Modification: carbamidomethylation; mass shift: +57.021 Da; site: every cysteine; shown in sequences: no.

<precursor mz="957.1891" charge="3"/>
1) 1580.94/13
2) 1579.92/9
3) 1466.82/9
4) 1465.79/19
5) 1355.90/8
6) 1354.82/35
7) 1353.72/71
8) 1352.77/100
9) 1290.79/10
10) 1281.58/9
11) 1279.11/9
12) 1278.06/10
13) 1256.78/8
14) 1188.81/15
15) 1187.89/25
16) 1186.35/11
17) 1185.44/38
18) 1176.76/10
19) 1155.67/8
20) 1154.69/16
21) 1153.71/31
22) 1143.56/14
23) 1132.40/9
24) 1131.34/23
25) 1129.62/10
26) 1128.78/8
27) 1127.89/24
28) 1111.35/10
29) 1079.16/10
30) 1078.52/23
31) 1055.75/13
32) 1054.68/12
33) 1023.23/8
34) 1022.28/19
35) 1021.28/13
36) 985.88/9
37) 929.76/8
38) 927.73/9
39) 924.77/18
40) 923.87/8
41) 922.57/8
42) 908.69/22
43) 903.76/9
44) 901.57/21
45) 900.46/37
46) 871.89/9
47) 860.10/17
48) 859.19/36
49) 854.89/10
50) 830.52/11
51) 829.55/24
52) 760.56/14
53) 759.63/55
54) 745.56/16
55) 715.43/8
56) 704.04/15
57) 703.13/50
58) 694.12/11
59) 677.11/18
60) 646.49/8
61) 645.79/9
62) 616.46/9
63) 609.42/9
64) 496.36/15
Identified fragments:
496.36,y_3 +WYK
609.42,y_4 +I
829.55,y_6 +GY
900.46,y_7 +A
1352.77,y_11
677.11,y_11(2+)
1465.79,y_12 +L
1579.92,y_13 +N
859.19,y_14(2+) +H
908.69,y_15(2+) +V
1127.89,y_19(2+)
1185.44,y_20(2+) +D
1278.06,y_22(2+) +GK
616.46,b_6
715.43,b_7 +V
1054.68,b_10 +LLL
1153.71,b_11 +V
1290.79,b_12 +H
645.79,b_12(2+)
703.13,b_13(2+) +N
759.63,b_14(2+) +L
871.89,b_16(2+) +PQ
985.88,b_18(2+) +NL
1021.28,b_19(2+) +A
1131.34,b_21(2+) +GY
1187.89,b_22(2+) +I
830.52,y_6 M+1
901.57,y_7 M+1
1154.69,b_11 M+1
1353.72,y_11 M+1
1466.82,y_12 M+1
Shortlist:
  VSEGKDVLLLVHNLPQNLAGYIWYK - 99%
Modifications: none
Molecular formula: C135H209N33O36
Calculated monoisotopic mass: 2868.5538 Da
Precursor error: -2.9 ppm
Backbone bonds with an ion: 14 of 24
Measured neutral mass: 2868.545 Da
Order not shown by the fragments: V1-E3, G4-K5, P15-Q16, N17-L18, G20-Y21, W23-K25

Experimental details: Derived from Homo sapiens. Sample conditions: strain: endometrial stromal cells from menstrual blood; material: conditioned medium (secretome); treatment: sublethal H2O2 oxidative stress (senescent); time: 7 days after oxidative stress; medium: serum-free DMEM/F12, 16 h conditioning. Digestion of the proteins employed trypsin. Data were collected on LTQ Orbitrap Velos. Fragment masses are of low resolution, good to about 0.5 m/z.